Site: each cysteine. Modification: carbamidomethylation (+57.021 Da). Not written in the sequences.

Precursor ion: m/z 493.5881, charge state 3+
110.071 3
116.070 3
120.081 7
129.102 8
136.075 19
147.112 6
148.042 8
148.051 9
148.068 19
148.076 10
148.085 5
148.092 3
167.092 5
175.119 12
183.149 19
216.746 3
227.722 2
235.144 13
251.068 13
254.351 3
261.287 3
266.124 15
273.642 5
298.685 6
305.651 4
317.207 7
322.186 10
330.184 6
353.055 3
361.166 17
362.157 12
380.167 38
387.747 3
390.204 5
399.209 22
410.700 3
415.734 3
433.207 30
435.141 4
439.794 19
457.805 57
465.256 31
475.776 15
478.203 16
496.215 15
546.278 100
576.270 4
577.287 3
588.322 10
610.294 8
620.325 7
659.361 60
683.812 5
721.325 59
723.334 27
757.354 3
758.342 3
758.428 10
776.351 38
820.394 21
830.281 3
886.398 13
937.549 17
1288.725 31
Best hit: AS(+27.99)HTAPQVLFSHR (possible); or ASHT(+27.99)APQVLFSHR (unlikely); or (+27.99)-ASHTAPQVLFSHR (unlikely)
The site of the modification is ambiguous.
Protein match: Actin-related protein 2/3 complex subunit 2 (Arpc2, Q9CVB6) | Position in protein: 191-203 | Protein's organism: Mus musculus
Labelled peaks for the first candidate: imm H (110.071) | imm F (120.081) | y2-NH3^2+ (148.076) | y1 (175.119) | y4^2+ (273.642) | y5^2+ (330.184) | b7^2+ (361.166) | y3 (399.209) | b8^2+ (410.700) | b5-H2O (478.203) | b5 (496.215) | y4 (546.278) | y5 (659.361) | b7 (721.325) | y6 (758.428) | b8 (820.394)

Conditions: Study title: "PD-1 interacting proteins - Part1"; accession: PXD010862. Organism of origin: Mus musculus. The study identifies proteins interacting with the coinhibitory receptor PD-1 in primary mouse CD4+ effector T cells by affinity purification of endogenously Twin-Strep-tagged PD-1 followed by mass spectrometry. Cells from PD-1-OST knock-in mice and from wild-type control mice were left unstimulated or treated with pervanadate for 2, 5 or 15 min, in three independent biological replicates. Sample details: material: CD4+ effector T cells; extract: Strep-Tactin affinity purification of PD-1 complexes. Digestion protease: trypsin. MS instrument: Orbitrap Fusion Lumos. Peaks come from MaxQuant's processed lists, in which most multiply charged fragments are given as 1+.